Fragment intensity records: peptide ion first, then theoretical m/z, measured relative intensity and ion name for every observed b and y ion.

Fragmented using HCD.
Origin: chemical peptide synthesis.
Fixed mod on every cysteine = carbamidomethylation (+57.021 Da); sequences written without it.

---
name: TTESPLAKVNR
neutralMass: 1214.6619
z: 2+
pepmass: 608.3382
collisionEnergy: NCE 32
mz: [203.103, 289.162, 332.145, 350.727, 388.230, 399.253, 419.177, 442.769, 507.291, 516.230, 516.325, 557.814, 587.362, 700.446, 797.499, 828.446, 884.531, 927.515, 1013.574, 1114.621]
intensity: [28.0, 5.0, 9.0, 2.0, 13.0, 48.0, 8.0, 41.0, 17.0, 2.0, 16.0, 21.0, 24.0, 11.0, 100.0, 2.0, 45.0, 2.0, 42.0, 2.0]
ann: ["b2", "y2", "b3", "y6^2+", "y3", "y7^2+", "b4", "y8^2+", "y9^2+", "b5", "y4", "y10^2+", "y5", "y6", "y7", "b8", "y8", "b9", "y9", "y10"]

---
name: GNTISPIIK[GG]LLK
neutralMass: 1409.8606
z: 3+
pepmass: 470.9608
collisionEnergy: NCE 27
mz: [147.113, 172.072, 187.144, 260.197, 273.119, 308.213, 364.755, 373.281, 386.203, 421.297, 469.823, 473.235, 513.340, 569.882, 570.288, 615.419, 620.405, 683.372, 728.503, 796.456, 841.587, 938.640, 1025.672]
intensity: [37.0, 37.0, 33.0, 36.0, 17.0, 6.0, 25.0, 35.0, 2.0, 4.0, 95.0, 5.0, 91.0, 6.0, 5.0, 100.0, 5.0, 4.0, 92.0, 1.0, 15.0, 25.0, 25.0]
ann: ["y1", "b2", "y3^2+", "y2", "b3", "y4^2+", "y5^2+", "y3", "b4", "y6^2+", "y7^2+", "b5", "y8^2+", "y9^2+", "b6", "y4", "y10^2+", "b7", "y5", "b8", "y6", "y7", "y8"]

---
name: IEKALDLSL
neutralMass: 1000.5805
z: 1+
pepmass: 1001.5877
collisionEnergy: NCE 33
mz: [219.134, 243.134, 371.229, 442.266, 555.350, 560.329, 670.377, 759.461, 783.461, 870.493, 888.504]
intensity: [7.0, 22.0, 25.0, 100.0, 44.0, 2.0, 61.0, 24.0, 28.0, 15.0, 7.0]
ann: ["y2", "b2", "b3", "b4", "b5", "y5", "b6", "y7", "b7", "b8", "y8"]